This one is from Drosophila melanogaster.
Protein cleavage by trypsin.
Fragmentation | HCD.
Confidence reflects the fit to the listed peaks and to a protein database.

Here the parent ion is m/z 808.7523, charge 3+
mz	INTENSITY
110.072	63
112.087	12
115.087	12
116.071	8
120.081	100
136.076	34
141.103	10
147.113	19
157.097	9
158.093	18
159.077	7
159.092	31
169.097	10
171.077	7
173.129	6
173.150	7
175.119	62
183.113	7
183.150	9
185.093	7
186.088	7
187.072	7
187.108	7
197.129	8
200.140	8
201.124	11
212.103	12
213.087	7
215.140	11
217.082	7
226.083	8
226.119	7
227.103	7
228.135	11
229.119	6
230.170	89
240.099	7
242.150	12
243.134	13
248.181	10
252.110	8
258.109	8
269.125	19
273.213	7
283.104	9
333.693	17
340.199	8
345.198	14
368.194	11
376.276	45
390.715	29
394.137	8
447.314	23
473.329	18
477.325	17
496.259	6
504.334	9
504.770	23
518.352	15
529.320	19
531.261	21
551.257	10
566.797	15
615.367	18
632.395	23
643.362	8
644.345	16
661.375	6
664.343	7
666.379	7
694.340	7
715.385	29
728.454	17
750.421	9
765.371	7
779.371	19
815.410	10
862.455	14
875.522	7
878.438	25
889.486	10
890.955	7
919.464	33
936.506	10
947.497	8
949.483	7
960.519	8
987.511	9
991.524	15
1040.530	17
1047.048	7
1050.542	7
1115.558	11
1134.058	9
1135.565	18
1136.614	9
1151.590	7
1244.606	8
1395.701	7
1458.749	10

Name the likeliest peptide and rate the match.
(tmt)-DGEIAFSTLEGRPSGINFER
Confidence: very high, 99%

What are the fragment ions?
120.081: imm. F; 230.170: intact tag; 175.119: y1+; 919.464: y8+; 715.385: b5+; 531.261: b3+; 158.093: y1-NH3+; 1040.530: y19++; 644.345: b4+; 566.797: y10++; 345.198: b1+; 862.455: b6+; 112.087: imm. R-NH3; 368.194: y6++; 1115.558: y10-NH3+; 1458.749: y13-NH3+; 987.511: b17++; 947.497: y17++; 1244.606: y11-NH3+; 1050.542: b8+; 226.119: y3++; 949.483: b7+; 890.955: y16++

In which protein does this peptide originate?
Laminin subunit gamma-1 (LanB2, P15215), residues 230 to 249.